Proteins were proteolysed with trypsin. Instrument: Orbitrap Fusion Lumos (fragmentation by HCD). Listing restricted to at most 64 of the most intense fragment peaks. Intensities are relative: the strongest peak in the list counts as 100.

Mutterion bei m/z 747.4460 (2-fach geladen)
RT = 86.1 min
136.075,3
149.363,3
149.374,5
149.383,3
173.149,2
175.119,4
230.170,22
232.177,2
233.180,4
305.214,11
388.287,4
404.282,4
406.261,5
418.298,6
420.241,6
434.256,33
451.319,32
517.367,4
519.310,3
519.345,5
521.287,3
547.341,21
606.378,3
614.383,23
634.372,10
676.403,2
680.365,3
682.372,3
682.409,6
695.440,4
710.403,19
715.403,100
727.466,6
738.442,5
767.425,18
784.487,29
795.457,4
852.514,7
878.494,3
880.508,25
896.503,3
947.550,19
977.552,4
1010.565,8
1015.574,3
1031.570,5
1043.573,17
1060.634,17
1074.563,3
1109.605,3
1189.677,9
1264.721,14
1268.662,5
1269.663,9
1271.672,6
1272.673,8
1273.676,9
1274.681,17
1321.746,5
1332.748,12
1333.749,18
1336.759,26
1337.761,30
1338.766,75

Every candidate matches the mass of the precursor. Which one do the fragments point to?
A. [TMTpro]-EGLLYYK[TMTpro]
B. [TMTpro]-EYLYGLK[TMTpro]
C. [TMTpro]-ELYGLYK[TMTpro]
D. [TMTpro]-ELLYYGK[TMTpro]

C ([TMTpro]-ELYGLYK[TMTpro]). Per candidate, the matched b and y ions number 6 for A, 6 for B, 12 for C and 6 for D.

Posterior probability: 0.99
Fragment assignments: 136.075 [imm(Y)], 305.214 [tag ion], 406.261 [a1], 434.256 [b1], 451.319 [y1], 519.345 [a2], 547.341 [b2], 614.383 [y2], 682.409 [a3], 710.403 [b3], 727.466 [y3], 738.442 [prec-18^2], 767.425 [b4], 784.487 [y4], 852.514 [a5], 880.508 [b5], 947.550 [y5], 1015.574 [a6], 1043.573 [b6], 1060.634 [y6]